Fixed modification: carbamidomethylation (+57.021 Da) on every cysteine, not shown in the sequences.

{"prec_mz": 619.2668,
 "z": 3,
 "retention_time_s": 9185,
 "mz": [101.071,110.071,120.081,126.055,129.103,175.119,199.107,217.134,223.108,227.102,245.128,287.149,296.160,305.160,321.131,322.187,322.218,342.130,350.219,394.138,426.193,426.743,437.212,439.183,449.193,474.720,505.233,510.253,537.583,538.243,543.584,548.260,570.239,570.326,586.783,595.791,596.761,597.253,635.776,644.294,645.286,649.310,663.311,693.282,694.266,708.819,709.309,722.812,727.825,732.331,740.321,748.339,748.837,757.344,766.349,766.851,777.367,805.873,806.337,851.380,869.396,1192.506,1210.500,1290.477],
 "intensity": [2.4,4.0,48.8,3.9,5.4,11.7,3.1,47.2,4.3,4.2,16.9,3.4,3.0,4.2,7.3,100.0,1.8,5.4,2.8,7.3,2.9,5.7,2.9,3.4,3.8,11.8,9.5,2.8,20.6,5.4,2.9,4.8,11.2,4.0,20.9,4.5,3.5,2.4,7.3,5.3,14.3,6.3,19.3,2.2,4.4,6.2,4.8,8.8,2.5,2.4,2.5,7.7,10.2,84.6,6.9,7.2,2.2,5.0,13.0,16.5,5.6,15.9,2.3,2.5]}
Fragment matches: 110.07 [imm. H], 120.08 [imm. F], 175.12 [y1], 199.11 [internal PE-28], 217.13 [a2], 227.10 [internal PE], 245.13 [b2], 305.16 [y2-17], 322.19 [y2], 342.13 [internal PED], 437.21 [y3], 439.18 [internal PPED], 505.23 [b8-17^2], 548.26 [b9-98^2], 570.24 [y13^3], 586.78 [y9-98^2], 597.25 [b9^2], 635.78 [y9^2], 644.29 [y10-98^2], 663.31 [y5], 693.28 [y10^2], 708.82 [y11-98^2], 732.33 [y6-98], 757.34 [y12-98^2], 805.87 [y13-98^2], 806.34 [y12^2], 869.40 [y7-98]
Proposed sequence: FPPEDFRHS(ph)PEDFR
Match confidence: confident, 99%
Could also be: none
Modified residues: phosphorylation on S9; Calculated monoisotopic mass: 1854.7727 Da; Species: Homo sapiens; Observed mass: 1854.779 Da; Stretches of unproven order: P3-E4, F6-S9, P10-E11

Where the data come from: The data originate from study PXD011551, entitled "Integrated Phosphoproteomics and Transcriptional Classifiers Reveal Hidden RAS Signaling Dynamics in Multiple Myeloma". Sample: Homo sapiens. Experimental condition: health: multiple myeloma; strain: AMO-1; extract: phosphopeptide enrichment (Fe3+-IMAC). Digest: trypsin. Run on Q Exactive Plus, fragmented with HCD.